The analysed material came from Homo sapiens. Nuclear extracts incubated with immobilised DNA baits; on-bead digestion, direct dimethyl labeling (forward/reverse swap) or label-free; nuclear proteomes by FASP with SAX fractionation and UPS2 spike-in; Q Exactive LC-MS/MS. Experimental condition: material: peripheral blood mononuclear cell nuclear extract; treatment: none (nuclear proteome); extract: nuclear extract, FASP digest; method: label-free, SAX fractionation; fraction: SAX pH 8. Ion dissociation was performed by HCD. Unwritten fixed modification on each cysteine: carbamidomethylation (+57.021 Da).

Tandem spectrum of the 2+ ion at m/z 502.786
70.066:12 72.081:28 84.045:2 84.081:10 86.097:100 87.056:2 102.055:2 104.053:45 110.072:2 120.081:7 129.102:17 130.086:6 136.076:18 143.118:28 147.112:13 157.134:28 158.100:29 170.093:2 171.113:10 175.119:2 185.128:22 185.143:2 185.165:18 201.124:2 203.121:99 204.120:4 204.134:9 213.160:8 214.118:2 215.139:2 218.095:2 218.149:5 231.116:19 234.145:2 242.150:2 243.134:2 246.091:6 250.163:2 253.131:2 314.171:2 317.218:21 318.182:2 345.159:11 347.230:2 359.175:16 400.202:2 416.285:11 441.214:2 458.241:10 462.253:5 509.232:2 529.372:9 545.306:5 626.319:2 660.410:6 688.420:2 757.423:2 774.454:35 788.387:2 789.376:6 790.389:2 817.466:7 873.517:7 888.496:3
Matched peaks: 147.112: y1 +K | 204.134: y2 +G | 317.218: y3 +L | 416.285: y4 +V | 529.372: y5 +L | 660.410: y6 +M | 774.454: y7 +N | 873.517: y8 +V | 231.116: b2 +MV | 345.159: b3 +N | 129.102: y1-H2O | 130.086: y1-NH3 | 757.423: y7-NH3 | 203.121: a2 | 143.118: int LG-CO | 171.113: int LG | 185.165: int LV-CO | 213.160: int LV | 214.118: int VN | 218.095: int NM-CO | 246.091: int NM | 359.175: int NML | 458.241: int VNML | 72.081: Imm-V | 84.081: Imm-K-NH3 | 86.097: Imm-L/I | 87.056: Imm-N | 104.053: Imm-M
Ranked matches:
1. MVNMLVLGK, probability 0.99
Protein match: Protein-arginine deiminase type-4 (PADI4, Q9UM07)
Taxon: Homo sapiens
Measured neutral mass: 1003.557 Da